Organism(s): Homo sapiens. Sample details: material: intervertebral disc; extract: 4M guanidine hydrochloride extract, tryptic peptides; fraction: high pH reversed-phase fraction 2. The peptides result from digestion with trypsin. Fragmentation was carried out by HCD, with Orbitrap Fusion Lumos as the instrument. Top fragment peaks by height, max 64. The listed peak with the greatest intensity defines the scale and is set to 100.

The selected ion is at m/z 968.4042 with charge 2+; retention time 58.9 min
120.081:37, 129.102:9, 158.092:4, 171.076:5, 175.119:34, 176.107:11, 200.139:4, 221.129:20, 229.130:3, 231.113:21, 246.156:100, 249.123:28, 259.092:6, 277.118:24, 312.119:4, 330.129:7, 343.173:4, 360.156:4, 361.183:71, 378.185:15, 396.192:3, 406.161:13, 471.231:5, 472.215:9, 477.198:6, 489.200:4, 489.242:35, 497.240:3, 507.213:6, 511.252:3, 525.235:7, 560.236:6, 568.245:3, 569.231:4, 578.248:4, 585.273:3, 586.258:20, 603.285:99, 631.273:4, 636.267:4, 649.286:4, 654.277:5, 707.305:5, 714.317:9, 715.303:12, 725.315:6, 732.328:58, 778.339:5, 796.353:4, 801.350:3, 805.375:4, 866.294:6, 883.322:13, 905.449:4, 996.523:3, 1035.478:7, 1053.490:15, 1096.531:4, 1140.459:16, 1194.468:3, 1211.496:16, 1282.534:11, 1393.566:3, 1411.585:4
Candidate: FTFEEAAKEC(+47.98)ENQDAR
Certainty: 0.90
Modifications: trioxidation on C10
Formula: C79H118N22O33S
Monoisotopic mass: 1934.7952 Da
Error: -0.7 ppm
Cleavages seen: 13 of 15
Source protein: Versican core protein (VCAN, P13611)
Organism: Homo sapiens
Measured neutral mass: 1934.794 Da
Order not fixed by the main ion series: F1-T2, K8-E9
Marked peaks:
* 175.119 = y1
* 246.156 = y2
* 361.183 = y3
* 489.242 = y4
* 603.285 = y5
* 732.328 = y6
* 883.322 = y7
* 1140.459 = y9
* 1211.496 = y10
* 1282.534 = y11
* 1411.585 = y12
* 249.123 = b2
* 396.192 = b3
* 525.235 = b4
* 654.277 = b5
* 725.315 = b6
* 796.353 = b7
* 1053.490 = b9
* 158.092 = y1-NH3
* 229.130 = y2-NH3
* 343.173 = y3-H2O
* 471.231 = y4-H2O
* 472.215 = y4-NH3
* 585.273 = y5-H2O
* 586.258 = y5-NH3
* 714.317 = y6-H2O
* 715.303 = y6-NH3
* 866.294 = y7-NH3
* 1194.468 = y10-NH3
* 1393.566 = y12-H2O
* 231.113 = b2-H2O
* 378.185 = b3-H2O
* 636.267 = b5-H2O
* 707.305 = b6-H2O
* 778.339 = b7-H2O
* 1035.478 = b9-H2O
* 221.129 = a2
* 497.240 = a4
* 200.139 = internal AK
* 259.092 = internal EE
* 277.118 = internal FE
* 312.119 = internal EEA-H2O
* 330.129 = internal EEA
* 406.161 = internal FEE
* 477.198 = internal FEEA
* 120.081 = immonium F